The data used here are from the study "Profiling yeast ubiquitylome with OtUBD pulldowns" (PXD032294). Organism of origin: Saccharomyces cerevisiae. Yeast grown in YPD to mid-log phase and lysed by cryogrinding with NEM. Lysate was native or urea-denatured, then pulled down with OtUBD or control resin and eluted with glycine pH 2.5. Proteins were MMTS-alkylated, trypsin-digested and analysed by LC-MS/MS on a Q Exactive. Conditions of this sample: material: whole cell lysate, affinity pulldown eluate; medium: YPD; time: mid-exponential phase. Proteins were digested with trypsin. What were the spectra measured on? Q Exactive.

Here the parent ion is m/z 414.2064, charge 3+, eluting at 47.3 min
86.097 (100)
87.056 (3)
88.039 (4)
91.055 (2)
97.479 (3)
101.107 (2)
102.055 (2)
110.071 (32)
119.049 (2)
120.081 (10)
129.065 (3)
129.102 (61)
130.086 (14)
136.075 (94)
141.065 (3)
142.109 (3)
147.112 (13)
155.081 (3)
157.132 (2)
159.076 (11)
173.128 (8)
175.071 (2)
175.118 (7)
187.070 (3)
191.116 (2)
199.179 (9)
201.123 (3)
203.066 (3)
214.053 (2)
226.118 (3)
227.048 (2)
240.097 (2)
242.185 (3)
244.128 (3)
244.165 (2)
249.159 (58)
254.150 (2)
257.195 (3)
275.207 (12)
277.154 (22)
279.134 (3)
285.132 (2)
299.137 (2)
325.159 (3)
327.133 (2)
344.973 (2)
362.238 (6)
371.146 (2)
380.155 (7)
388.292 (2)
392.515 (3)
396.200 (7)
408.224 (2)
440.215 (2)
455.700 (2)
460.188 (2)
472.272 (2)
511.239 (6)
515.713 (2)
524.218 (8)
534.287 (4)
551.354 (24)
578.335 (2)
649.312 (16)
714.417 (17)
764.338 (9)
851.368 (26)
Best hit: YLISDN[Deamidated]GDSKK - high
PTMs: deamidation on N6; Monoisotopic mass: 1239.5983 Da; Error: -0.7 ppm; Intensity explained: 68%; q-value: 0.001; Source protein: PAN2-PAN3 deadenylation complex subunit PAN3 (PAN3, P36102); Species: Saccharomyces cerevisiae
What each peak is:
- L/I immonium, 86.10
- D immonium, 88.04
- K immonium, 101.11
- y(1)-H2O+, 129.10
- y(1)-NH3+, 130.09
- Y immonium, 136.08
- y(1)+, 147.11
- int(IS-CO), 173.13
- int(SD-CO), 175.07
- int(IS), 201.12
- int(SD), 203.07
- a(2)+, 249.16
- y(2)-H2O+, 257.20
- y(2)+, 275.21
- b(2)+, 277.15
- y(6)++, 325.16
- y(3)+, 362.24
- y(5)+, 534.29
- y(6)+, 649.31
- b(7)+, 764.34
- y(8)+, 851.37